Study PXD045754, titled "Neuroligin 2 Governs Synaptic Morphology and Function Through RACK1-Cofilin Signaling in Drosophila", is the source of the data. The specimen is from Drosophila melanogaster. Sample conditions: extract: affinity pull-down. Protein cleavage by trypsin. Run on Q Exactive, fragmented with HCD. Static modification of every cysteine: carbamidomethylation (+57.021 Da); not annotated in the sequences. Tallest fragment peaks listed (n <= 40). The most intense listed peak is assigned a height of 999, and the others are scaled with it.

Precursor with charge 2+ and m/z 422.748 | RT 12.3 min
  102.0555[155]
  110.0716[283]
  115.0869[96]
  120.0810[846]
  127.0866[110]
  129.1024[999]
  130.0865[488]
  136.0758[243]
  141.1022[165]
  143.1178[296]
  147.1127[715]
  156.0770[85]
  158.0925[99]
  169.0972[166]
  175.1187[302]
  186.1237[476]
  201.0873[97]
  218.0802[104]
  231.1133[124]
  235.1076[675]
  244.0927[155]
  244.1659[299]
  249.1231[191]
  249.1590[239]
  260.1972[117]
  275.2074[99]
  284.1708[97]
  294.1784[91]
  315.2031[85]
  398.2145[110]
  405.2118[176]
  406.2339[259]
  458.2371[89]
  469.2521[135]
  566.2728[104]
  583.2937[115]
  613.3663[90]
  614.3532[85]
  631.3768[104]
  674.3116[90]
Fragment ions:
mz,ion
147.11,y1
275.21,y2
631.38,y5
129.10,y1-H2O
130.09,y1-NH3
613.37,y5-H2O
614.35,y5-NH3
186.12,a2
102.06,E immonium
Top hit: NVENLKK [highly likely, 95%]
Molecular formula: C36H65N11O12 | Theoretical neutral mass: 843.4814 Da | Share of listed intensity explained: 35% | Order not shown by the fragments: N1-V2, E3-L5